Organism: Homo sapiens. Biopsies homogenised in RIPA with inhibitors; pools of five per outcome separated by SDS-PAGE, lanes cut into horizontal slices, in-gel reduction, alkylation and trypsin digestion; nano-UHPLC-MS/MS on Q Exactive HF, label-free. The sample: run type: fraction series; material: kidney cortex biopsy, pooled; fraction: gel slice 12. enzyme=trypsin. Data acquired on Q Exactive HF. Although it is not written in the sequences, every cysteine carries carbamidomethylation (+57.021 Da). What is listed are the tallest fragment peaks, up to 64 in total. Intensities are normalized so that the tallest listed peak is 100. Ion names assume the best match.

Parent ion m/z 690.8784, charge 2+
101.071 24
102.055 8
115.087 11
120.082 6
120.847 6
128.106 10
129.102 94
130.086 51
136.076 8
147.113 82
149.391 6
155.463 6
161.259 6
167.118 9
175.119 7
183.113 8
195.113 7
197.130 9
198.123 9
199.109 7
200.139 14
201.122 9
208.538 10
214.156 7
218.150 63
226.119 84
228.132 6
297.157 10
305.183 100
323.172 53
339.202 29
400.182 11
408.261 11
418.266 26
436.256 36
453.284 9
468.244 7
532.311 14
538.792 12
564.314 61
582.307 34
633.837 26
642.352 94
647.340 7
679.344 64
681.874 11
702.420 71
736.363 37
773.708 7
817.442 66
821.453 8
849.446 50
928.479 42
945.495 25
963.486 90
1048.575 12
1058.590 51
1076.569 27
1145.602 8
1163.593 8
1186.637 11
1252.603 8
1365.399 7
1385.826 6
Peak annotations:
  147.113 y1
  218.150 y2
  305.183 y3
  418.266 y4
  532.311 y5
  702.420 y7
  817.442 y8
  945.495 y9
  1058.590 y10
  1186.637 y11
  642.352 y12++
  195.113 b2
  323.172 b3
  436.256 b4
  564.314 b5
  679.344 b6
  736.363 b7
  849.446 b8
  963.486 b9
  1076.569 b10
  129.102 y1-H2O
  130.086 y1-NH3
  200.139 y2-H2O
  201.122 y2-NH3
  928.479 y9-NH3
  633.837 y12-NH3++
  1145.602 b11-H2O
  167.118 a2
  408.261 a4
  821.453 a8
  1048.575 a10
  681.874 p-H2O++
  198.123 PQ-CO internal
  226.119 PQ internal
  228.132 LN internal
  339.202 PQL internal
  400.182 N(+0.98)GLN internal
  101.071 immonium Q
Proposed peptides:
  PPQLQN(+0.98)GLNLSAK (confidence 0.99)
Chemical formula: C60H101N17O20
Share of listed intensity explained: 87%
Source protein: Phosphoenolpyruvate carboxykinase, cytosolic [GTP] (PCK1, P35558)
Protein positions: 2-14
Precursor neutral mass: 1379.742 Da